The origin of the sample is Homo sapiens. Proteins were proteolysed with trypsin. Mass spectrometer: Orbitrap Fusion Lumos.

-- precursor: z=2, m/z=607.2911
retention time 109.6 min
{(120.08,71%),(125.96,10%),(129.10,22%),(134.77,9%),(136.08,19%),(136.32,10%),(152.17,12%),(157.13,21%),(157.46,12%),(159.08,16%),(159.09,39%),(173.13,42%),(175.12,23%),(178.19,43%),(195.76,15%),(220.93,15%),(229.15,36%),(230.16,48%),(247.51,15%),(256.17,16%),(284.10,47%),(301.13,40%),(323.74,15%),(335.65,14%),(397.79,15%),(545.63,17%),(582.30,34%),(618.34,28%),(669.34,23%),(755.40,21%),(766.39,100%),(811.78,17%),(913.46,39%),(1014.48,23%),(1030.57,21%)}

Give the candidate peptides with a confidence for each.
WNFPSPFYR 0.99

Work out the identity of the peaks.
766.39  y6
120.08  imm(F)
284.10  b2-NH3
301.13  b2
159.09  imm(W)
913.46  y7
582.30  y4
669.34  y5
175.12  y1
136.08  imm(Y)

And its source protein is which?
Tartrate-resistant acid phosphatase type 5 (ACP5, P13686), residues 130 to 138.

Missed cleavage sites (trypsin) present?
Zero missed sites.